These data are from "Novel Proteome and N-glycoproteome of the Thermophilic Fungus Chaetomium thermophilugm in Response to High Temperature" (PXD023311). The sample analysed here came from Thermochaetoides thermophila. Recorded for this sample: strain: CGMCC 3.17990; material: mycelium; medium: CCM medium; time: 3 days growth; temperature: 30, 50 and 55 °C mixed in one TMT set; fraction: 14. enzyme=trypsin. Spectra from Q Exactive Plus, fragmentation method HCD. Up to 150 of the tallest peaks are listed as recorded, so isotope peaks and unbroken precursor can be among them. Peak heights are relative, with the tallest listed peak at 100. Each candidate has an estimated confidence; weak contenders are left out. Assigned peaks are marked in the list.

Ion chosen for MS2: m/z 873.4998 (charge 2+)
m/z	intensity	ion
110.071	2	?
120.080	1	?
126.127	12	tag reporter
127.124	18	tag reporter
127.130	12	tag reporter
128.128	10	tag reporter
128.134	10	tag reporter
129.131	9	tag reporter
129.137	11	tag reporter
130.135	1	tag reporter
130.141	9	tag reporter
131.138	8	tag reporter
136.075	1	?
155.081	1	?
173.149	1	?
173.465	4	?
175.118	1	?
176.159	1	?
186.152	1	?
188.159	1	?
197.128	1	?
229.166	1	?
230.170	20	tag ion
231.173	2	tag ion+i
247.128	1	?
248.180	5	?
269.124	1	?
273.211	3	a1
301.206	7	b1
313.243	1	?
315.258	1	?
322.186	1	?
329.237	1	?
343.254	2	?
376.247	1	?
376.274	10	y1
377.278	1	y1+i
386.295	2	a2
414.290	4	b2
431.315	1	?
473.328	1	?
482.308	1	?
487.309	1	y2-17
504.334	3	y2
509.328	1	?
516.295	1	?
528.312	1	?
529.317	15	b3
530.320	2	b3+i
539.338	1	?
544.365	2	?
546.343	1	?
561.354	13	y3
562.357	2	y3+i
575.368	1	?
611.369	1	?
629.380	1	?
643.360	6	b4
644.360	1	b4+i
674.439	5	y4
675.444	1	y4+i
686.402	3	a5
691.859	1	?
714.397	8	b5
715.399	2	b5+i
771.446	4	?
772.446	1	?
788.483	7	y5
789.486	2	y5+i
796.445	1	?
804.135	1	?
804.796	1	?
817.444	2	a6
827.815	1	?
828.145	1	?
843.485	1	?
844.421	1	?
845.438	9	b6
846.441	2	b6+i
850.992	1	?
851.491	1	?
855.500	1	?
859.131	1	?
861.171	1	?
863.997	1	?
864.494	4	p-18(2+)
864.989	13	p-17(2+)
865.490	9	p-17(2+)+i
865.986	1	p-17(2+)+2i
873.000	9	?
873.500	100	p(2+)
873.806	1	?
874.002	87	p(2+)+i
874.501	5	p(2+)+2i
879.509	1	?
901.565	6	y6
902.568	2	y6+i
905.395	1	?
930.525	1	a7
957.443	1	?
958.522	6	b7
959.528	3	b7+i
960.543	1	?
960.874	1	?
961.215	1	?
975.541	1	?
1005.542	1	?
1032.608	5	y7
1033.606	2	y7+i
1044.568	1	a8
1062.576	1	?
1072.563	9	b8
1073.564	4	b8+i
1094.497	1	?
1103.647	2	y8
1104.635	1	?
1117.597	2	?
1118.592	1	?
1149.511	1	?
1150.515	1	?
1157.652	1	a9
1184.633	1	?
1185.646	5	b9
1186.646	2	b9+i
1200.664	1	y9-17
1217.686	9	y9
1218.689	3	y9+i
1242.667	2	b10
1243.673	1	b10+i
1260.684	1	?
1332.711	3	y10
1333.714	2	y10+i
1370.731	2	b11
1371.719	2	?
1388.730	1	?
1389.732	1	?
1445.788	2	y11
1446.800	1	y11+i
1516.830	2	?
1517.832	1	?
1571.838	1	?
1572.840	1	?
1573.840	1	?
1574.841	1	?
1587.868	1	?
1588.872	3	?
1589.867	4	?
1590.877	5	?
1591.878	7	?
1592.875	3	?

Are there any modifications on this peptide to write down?
Yes, the following: a TMT 6/10/11-plex tag on the N-terminus and a TMT 6/10/11-plex tag on K12.

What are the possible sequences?
[TMT6plex]-ALDNAMLNIGQK[TMT6plex], 0.99

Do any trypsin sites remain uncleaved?
There are none.

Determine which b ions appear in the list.
b1, b2, b3, b4, b5, b6, b7, b8, b9, b10 and b11.